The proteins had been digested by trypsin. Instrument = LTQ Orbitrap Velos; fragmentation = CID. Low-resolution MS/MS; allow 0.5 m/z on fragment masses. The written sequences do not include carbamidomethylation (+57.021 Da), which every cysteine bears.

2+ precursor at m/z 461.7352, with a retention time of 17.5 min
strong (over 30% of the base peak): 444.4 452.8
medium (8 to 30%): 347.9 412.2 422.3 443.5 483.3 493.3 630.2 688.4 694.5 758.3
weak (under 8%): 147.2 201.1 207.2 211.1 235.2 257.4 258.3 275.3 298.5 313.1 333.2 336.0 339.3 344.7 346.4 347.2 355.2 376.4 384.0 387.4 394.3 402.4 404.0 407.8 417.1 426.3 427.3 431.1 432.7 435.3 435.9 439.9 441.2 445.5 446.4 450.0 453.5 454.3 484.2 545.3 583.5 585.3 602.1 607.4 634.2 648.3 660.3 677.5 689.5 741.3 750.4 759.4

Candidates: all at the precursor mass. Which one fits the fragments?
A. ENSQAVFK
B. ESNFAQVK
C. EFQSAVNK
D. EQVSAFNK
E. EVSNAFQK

E
Per candidate, the matched b and y ions number 1 for A, 3 for B, 2 for C, 5 for D and 8 for E.

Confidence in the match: near certain, 99%
Explained peaks:
y1: 147.2
b2-H2O: 211.1
y2: 275.3
y6^2+: 347.9
b4-H2O: 412.2
y3: 422.3
p-H2O^2+: 452.8
b5-H2O: 483.3
y4: 493.3
y5: 607.4
b6-H2O: 630.2
b6: 648.3
y6: 694.5
b7-H2O: 758.3